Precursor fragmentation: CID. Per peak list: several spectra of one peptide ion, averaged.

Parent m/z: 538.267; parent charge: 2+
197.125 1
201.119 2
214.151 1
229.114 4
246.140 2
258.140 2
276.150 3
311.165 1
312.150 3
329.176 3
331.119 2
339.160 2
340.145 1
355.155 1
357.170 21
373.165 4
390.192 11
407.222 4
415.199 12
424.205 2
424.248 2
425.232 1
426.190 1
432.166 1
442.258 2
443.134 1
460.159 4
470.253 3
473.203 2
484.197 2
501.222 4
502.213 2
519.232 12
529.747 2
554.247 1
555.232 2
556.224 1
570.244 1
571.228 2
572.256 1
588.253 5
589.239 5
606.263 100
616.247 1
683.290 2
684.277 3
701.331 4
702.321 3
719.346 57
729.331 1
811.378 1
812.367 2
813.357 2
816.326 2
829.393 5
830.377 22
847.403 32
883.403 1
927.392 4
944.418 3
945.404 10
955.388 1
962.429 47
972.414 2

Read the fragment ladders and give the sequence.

For the precursor at m/z 538.267 in charge state 2+, the neutral mass is 1074.519 Da.

y series, C-terminal residue first, counted from water plus a proton (19.018):
y2 276.150: +257.132 = a gap that could be A + W, or E + K, or R + T
y3 390.192: +114.042 = N
y4 519.232: +129.040 = E
y5 606.263: +87.031 = S
y6 719.346: +113.083 = L/I
y7 847.403: +128.057 = Q
y8 962.429: +115.026 = D
Mass difference, last y ion to MH+: 113.10 = L/I

b series read N-terminus first; origin at a proton (1.007):
b2 229.114: +228.107 = a gap that could be D + L/I, or E + V, or M + P
b3 357.170: +128.056 = Q
b4 470.253: +113.083 = L/I

So far the sequence reads LDQLSEN[gap 257.132], with masses in place of the unread parts. Any L could be I.

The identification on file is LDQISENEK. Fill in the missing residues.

- EK: calculated 257.138, observed 257.132
Calculated mass 1074.519 Da; observed 1074.519 Da.

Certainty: very high, 99%
Peak identities: 201.119 -> a2, 229.114 -> b2, 258.140 -> y2-H2O, 276.150 -> y2, 329.176 -> a3, 331.119 -> internal SEN, 339.160 -> b3-H2O, 340.145 -> b3-NH3, 357.170 -> b3, 373.165 -> y3-NH3, 390.192 -> y3, 415.199 -> y7-H2O++, 424.205 -> y7++, 442.258 -> a4, 460.159 -> internal SENE, 470.253 -> b4, 473.203 -> y8-NH3++, 501.222 -> y4-H2O, 519.232 -> y4, 529.747 -> precursor-NH3++, 588.253 -> y5-H2O, 589.239 -> y5-NH3, 606.263 -> y5, 701.331 -> y6-H2O, 702.321 -> y6-NH3, 719.346 -> y6, 829.393 -> y7-H2O, 830.377 -> y7-NH3, 847.403 -> y7, 944.418 -> y8-H2O, 945.404 -> y8-NH3, 962.429 -> y8